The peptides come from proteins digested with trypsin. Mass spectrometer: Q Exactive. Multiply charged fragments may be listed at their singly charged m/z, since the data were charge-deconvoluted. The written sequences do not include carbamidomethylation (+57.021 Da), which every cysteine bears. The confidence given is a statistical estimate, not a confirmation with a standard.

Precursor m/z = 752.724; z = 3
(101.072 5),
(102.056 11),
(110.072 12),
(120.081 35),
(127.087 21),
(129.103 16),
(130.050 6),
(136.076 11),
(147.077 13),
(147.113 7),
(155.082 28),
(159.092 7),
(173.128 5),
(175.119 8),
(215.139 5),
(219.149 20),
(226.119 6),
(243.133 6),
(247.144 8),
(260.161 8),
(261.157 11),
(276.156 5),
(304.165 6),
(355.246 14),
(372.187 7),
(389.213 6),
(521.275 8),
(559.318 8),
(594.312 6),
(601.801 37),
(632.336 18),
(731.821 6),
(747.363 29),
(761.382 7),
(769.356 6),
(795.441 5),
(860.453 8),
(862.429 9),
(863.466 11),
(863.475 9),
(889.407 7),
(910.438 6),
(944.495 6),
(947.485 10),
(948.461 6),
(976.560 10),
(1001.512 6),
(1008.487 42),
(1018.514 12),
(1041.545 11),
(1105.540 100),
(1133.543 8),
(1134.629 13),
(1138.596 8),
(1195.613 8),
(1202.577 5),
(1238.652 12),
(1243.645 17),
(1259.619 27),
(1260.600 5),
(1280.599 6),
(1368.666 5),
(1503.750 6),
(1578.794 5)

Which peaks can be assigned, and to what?
101.072 = Imm-Q | 102.056 = Imm-E | 110.072 = Imm-H | 120.081 = Imm-F | 129.103 = y1-H2O | 147.113 = y1 | 261.157 = y2 | 372.187 = y3-NH3 | 389.213 = y3 | 632.336 = y6 | 747.363 = y7 | 860.453 = y8 | 863.475 = b7 | 947.485 = y9 | 976.560 = b8 | 1018.514 = y10 | 1133.543 = y11 | 1238.652 = b10 | 1280.599 = y12

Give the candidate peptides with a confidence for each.
HKLQNIELFDASLDGSVQNK (confidence 0.99)

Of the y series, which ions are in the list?
y1, y2, y3, y6, y7, y8, y9, y10, y11 and y12.

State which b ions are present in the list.
b7, b8 and b10.

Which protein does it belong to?
Heat shock protein, mitochondrial, putative (Tb11.02.0250, Q386P5), residues 582 to 601.

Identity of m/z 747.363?
The peak at m/z 747.363 belongs to y7, i.e. the last 7 residues (DGSVQNK), charge 1+.